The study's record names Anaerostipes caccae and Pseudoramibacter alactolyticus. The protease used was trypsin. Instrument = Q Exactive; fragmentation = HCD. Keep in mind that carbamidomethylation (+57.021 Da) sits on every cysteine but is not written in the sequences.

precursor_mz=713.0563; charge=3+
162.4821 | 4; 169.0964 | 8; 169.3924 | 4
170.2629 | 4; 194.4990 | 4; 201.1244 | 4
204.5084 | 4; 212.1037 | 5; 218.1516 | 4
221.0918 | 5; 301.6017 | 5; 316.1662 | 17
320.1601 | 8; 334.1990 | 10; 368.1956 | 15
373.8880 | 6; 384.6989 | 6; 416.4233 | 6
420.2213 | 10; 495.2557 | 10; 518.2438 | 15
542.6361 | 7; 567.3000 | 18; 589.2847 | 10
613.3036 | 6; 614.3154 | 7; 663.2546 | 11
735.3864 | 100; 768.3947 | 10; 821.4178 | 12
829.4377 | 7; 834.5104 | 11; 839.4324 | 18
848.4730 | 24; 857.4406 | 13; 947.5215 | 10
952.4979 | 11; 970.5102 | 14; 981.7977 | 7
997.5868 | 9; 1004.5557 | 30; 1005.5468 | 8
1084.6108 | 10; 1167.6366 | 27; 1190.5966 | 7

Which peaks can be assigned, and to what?
218.1516: y_2+ +AK
420.2213: y_4+ +MA
567.3000: y_5+ +F
735.3864: y_7+ +PA
368.1956: y_7++
848.4730: y_8+ +I
947.5215: y_9+ +V
1004.5557: y_10+ +G
1167.6366: y_11+ +Y
614.3154: b_6+
857.4406: b_9+ +ATA
970.5102: b_10+ +I
1190.5966: b_12+ +YG
201.1244: y_2-NH3+
495.2557: b_5-H2O+
768.3947: b_8-H2O+
839.4324: b_9-H2O+
952.4979: b_10-H2O+
829.4377: a_9+
169.0964: internal PA
221.0918: internal YG
316.1662: internal PAF
320.1601: internal YGV
518.2438: internal PAFMA
589.2847: internal PAFMAA

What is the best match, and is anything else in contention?
EGINVTATAIYGVIPAFMAAK [90%]